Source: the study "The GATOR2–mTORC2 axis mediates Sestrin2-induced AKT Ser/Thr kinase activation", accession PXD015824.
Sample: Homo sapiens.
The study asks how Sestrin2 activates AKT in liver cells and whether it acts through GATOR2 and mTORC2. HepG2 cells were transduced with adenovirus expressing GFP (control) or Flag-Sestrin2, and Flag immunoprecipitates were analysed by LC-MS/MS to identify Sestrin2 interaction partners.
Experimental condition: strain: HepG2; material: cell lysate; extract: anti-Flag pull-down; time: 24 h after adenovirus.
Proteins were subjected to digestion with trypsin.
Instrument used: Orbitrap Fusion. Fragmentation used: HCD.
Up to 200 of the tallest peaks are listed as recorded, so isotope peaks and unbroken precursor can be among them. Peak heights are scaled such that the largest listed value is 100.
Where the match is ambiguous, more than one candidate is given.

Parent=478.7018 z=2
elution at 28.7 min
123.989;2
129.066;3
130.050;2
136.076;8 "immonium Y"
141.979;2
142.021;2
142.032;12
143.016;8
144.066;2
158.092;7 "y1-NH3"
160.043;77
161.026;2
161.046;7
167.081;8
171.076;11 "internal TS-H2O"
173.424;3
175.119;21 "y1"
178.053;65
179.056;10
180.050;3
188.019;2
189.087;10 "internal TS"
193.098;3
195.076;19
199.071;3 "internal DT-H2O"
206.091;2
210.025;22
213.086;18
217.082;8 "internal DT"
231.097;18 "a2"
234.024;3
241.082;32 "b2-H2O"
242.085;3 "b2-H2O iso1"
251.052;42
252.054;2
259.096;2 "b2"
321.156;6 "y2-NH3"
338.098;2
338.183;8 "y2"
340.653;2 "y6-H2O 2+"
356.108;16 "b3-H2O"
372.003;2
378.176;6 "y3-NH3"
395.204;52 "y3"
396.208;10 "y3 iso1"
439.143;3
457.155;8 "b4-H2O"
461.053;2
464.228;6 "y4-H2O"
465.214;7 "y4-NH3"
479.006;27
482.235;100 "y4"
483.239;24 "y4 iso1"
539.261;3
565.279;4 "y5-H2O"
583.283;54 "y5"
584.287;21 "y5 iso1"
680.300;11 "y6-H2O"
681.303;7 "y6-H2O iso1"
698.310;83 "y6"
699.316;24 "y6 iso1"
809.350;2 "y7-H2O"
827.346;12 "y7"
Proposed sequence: EEDTSGYR (prob. 99%)
Molecular formula: C38H57N11O18
Theoretical neutral mass: 955.3883 Da
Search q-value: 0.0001